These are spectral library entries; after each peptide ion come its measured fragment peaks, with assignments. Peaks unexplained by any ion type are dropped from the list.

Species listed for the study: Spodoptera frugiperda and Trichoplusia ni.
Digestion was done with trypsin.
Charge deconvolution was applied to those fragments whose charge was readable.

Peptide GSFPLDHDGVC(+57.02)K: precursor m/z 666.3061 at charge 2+
<pre>
110.0716(4.7%) imm. H
120.0810(100.0%) imm. F
129.1023(8.7%) y1-H2O
130.0864(6.4%) y1-NH3
133.0431(6.7%) imm. C(cam)
145.0608(2.4%) b2
147.1128(8.8%) y1
183.1492(13.2%) int. PL-CO
211.1441(4.1%) int. PL
253.0931(4.7%) int. DH
274.1186(9.3%) b3-H2O
289.1323(3.3%) y2-H2O
290.1154(2.1%) y2-NH3
307.1432(16.1%) y2
326.1708(8.9%) int. PLD
368.1198(2.7%) int. DHD
409.1829(3.6%) int. HDGV
463.2331(14.9%) y4
578.2582(17.3%) y5
635.2787(5.3%) int. PLDHDG
697.3083(2.3%) y6-H2O
715.3199(19.6%) y6
812.3318(2.7%) y7-H2O
830.3456(19.1%) y7
943.4294(14.6%) y8
1022.4712(8.1%) y9-H2O
1040.4825(54.2%) y9
1187.5533(2.9%) y10
</pre>
How sure: high, 99%

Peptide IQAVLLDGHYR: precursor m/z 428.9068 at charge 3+
<pre>
110.0715(22.1%) imm. H
136.0757(11.5%) imm. Y
143.1179(56.3%) int. AV-CO
171.1128(39.4%) int. AV
175.1189(53.6%) y1
199.1804(47.8%) int. LL-CO
214.1547(23.8%) a2
225.1232(14.4%) b2-NH3
227.1751(14.2%) int. LL
242.1497(24.0%) b2
284.1969(12.5%) int. AVL
299.1711(14.6%) int. QAV
338.1815(19.7%) y2
532.2623(100.0%) y4
647.2887(82.2%) y5
760.3705(80.1%) y6
873.4564(64.4%) y7
</pre>
How sure: high, 99%

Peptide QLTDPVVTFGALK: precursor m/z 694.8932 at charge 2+
<pre>
120.0809(40.6%) imm. F
129.0660(16.5%) int. GA
129.1023(35.8%) y1-H2O
130.0863(26.1%) y1-NH3
147.1127(42.6%) y1
169.1335(53.7%) int. PV-CO
197.1284(100.0%) int. PV
201.1229(17.9%) int. VT
214.1547(76.5%) a2
217.0814(18.9%) int. TD
224.1391(24.5%) b2-H2O
225.1229(27.7%) b2-NH3
242.1497(25.8%) b2
260.1968(15.7%) y2
296.1967(15.5%) int. PVV
326.1700(15.6%) b3-NH3
377.1815(20.0%) int. TFGA
388.2553(23.1%) y4
440.2115(49.8%) b4-H2O
535.3237(23.3%) y5
636.3737(44.5%) y6
735.4387(44.4%) y7
931.5611(85.4%) y9
1147.6375(20.1%) y11
</pre>
How sure: high, 99%

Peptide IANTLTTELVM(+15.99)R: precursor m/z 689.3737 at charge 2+
<pre>
157.1336(30.6%) a2
175.1191(53.0%) y1
185.1285(38.0%) b2
269.1246(18.6%) int. ANT-H2O
287.1346(19.2%) int. ANT
299.1722(13.8%) b3
382.2087(17.4%) b4-H2O
400.2196(14.5%) b4
470.3089(14.9%) y4-CH4SO
700.3986(31.7%) y6-CH4SO
764.3964(25.7%) y6
801.4463(100.0%) y7-CH4SO
865.4442(51.9%) y7
914.5305(40.0%) y8-CH4SO
978.5319(16.1%) y8
1015.5729(23.0%) y9-CH4SO
1129.6206(20.5%) y10-CH4SO
</pre>
How sure: high, 99%

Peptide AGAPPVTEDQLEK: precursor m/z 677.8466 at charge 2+
<pre>
129.0660(10.8%) b2
129.1024(14.6%) y1-H2O
130.0864(8.3%) y1-NH3
147.1128(16.1%) y1
169.1336(13.8%) int. PV-CO
197.1285(10.2%) int. PV
200.1028(6.7%) b3
226.1185(6.6%) int. GAP
258.1451(8.0%) y2-H2O
276.1555(6.5%) y2
294.1811(8.7%) int. PPV
517.2996(7.6%) y4
632.3271(6.5%) y5
639.2991(9.9%) int. PPVTED
761.3685(5.7%) y6
862.4154(30.8%) y7
961.4844(13.5%) y8
1040.5348(7.8%) y9-H2O
1058.5372(70.1%) y9
1155.5891(100.0%) y10
</pre>
How sure: high, 99%